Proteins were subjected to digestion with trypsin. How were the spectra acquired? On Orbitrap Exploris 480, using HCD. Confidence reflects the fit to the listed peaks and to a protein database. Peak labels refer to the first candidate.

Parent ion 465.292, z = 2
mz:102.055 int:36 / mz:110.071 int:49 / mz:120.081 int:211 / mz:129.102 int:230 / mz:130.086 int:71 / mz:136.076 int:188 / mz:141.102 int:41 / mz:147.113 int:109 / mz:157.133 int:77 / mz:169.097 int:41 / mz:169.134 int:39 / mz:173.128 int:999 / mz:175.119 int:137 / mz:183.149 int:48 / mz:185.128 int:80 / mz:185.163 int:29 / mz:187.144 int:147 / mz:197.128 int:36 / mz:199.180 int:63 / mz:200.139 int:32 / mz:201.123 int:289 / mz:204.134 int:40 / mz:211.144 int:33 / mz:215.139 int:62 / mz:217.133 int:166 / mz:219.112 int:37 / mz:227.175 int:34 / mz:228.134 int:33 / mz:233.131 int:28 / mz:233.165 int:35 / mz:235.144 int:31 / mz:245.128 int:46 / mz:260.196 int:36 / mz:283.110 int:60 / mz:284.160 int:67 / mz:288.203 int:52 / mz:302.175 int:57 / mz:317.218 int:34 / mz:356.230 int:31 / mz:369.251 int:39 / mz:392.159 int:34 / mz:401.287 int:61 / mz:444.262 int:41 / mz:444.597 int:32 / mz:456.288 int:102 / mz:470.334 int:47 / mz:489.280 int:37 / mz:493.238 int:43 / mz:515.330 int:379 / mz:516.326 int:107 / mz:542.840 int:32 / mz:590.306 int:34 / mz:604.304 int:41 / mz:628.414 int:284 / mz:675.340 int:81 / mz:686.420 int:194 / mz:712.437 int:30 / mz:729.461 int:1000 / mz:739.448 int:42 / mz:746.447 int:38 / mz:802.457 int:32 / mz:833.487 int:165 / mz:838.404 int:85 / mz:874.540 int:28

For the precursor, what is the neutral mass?
First m/z − 1.00728, then × 2: 928.569 Da.

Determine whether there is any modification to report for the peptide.
No reportable modification.

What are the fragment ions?
ion	m/z
a2	173.128
y1	175.119
LT-CO internal	187.144
LT-H2O internal	197.128
LL-CO internal	199.180
LN-CO internal	200.139
b2	201.123
LT internal	215.139
LL internal	227.175
LN internal	228.134
b3-H2O	284.160
y2	288.203
y6-H2O²⁺	356.230
y3	401.287
parent-H2O²⁺	456.288
y4	515.330
y5	628.414
y6-NH3	712.437
y6	729.461

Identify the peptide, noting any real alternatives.
SLTLNLLR
Conf.: very strong
Looks chimeric with: IALLFYADGEKR, charge 3, m/z 465.92; its peaks: b2 185.128, y4 489.280, y5 604.304, y6 675.340, y7 838.404